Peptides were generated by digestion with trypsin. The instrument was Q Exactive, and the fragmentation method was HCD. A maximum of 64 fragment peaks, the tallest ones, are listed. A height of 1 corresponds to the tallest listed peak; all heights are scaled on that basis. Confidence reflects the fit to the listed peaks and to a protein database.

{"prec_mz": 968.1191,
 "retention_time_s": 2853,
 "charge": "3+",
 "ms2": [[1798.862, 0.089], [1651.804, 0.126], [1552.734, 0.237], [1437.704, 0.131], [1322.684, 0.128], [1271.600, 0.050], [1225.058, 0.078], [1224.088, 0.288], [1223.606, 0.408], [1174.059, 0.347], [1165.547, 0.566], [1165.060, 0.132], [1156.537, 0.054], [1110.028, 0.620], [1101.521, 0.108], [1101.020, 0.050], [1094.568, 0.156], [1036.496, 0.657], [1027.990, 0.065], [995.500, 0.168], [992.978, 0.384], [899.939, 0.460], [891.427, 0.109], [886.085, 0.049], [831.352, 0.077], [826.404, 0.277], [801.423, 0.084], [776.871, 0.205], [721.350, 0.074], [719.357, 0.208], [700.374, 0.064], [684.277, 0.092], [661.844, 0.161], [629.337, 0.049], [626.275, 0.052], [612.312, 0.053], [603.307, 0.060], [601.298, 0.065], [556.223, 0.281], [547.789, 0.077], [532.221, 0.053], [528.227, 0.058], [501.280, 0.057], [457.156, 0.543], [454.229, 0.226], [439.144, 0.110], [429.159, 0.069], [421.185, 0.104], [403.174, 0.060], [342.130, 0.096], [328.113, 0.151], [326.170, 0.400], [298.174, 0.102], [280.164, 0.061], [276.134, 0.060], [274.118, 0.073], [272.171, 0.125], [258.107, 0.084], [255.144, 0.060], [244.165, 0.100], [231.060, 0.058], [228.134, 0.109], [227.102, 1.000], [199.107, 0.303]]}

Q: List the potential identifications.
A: {"DDPEVQFSWFVDDVEVH(cam)TAQTQPR": "90%"}

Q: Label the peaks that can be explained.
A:
* 199.11 = internal PE-CO
* 227.10 = internal PE
* 228.13 = internal VQ
* 231.06 = b2+
* 255.14 = y2-NH3+
* 272.17 = y2+
* 274.12 = internal SW
* 276.13 = internal QF
* 326.17 = internal PEV
* 328.11 = b3+
* 342.13 = internal DPE
* 403.17 = internal FSW-H2O
* 421.19 = internal FSW
* 429.16 = a4+
* 439.14 = b4-H2O+
* 454.23 = internal PEVQ
* 457.16 = b4+
* 501.28 = y4+
* 528.23 = a5+
* 547.79 = y9++
* 556.22 = b5+
* 601.30 = internal PEVQF
* 603.31 = y10-H2O++
* 612.31 = y10++
* 629.34 = y5+
* 661.84 = y11++
* 684.28 = b6+
* 700.37 = y6+
* 719.36 = y12++
* 776.87 = y13++
* 801.42 = y7+
* 826.40 = y14++
* 831.35 = b7+
* 891.43 = y15-NH3++
* 899.94 = y15++
* 992.98 = y16++
* 995.50 = y8+
* 1027.99 = y17-NH3++
* 1036.50 = y17++
* 1094.57 = y9+
* 1101.02 = y18-H2O++
* 1101.52 = y18-NH3++
* 1110.03 = y18++
* 1165.06 = y19-H2O++
* 1165.55 = y19-NH3++
* 1174.06 = y19++
* 1223.61 = y10+
* 1322.68 = y11+
* 1437.70 = y12+
* 1552.73 = y13+
* 1651.80 = y14+
* 1798.86 = y15+

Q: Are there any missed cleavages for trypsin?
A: It has none.

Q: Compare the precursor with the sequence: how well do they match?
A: Error +5.1 ppm vs. calculated m/z 968.1141.

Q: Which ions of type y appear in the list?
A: y2, y4, y5, y6, y7, y8, y9, y10, y11, y12, y13, y14, y15, y16, y17, y18 and y19.

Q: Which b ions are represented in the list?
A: b2, b3, b4, b5, b6 and b7.